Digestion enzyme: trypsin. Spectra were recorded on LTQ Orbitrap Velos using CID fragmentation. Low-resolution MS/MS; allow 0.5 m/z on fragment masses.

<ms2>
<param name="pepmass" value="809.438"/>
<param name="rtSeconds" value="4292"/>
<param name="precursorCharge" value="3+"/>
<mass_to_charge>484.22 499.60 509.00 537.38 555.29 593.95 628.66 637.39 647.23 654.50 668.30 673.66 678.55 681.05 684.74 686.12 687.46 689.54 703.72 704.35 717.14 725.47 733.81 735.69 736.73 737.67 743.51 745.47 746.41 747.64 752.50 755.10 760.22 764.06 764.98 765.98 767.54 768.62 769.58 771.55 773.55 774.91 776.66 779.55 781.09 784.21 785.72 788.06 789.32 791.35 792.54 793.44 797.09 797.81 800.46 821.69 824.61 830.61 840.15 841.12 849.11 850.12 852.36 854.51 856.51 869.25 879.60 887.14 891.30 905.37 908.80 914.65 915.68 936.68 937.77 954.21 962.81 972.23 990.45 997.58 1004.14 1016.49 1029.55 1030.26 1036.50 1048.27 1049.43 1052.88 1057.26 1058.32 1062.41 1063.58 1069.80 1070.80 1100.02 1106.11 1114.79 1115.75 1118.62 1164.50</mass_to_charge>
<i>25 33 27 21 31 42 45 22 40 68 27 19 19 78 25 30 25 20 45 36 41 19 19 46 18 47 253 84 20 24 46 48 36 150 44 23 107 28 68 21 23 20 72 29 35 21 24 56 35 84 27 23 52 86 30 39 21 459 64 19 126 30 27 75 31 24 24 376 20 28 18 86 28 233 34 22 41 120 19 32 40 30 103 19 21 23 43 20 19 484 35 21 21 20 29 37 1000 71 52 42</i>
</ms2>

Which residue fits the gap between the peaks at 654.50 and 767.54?
The gap is 113.04, which matches leucine or isoleucine (L/I), residue mass 113.08.

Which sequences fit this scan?
VVLGDAVIGLESSGLHSNGFSLVR
ID confidence: very strong

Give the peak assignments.
ion	m/z
b_5+	484.22
b_6+	555.29
b_7+	654.50
y_22+++	743.51
y_14++	745.47
b_8+	767.54
b_8+ M+1	768.62
b_9+	824.61
y_16++	830.61
y_17++	887.14
y_18++	936.68
y_19++	972.23
y_9+	1016.49
y_20++	1029.55
y_21++	1058.32
y_22++	1114.79

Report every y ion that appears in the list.
y9, y14, y16, y17, y18, y19, y20, y21 and y22.

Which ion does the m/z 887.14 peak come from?
m/z 887.14 is y_17++: the last 17 residues (IGLESSGLHSNGFSLVR), charge 2+.

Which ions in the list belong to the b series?
b5, b6, b7, b8 and b9.

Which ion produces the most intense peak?
m/z 1114.79 corresponds to y_22++, i.e. the last 22 residues (LGDAVIGLESSGLHSNGFSLVR), charge 2+.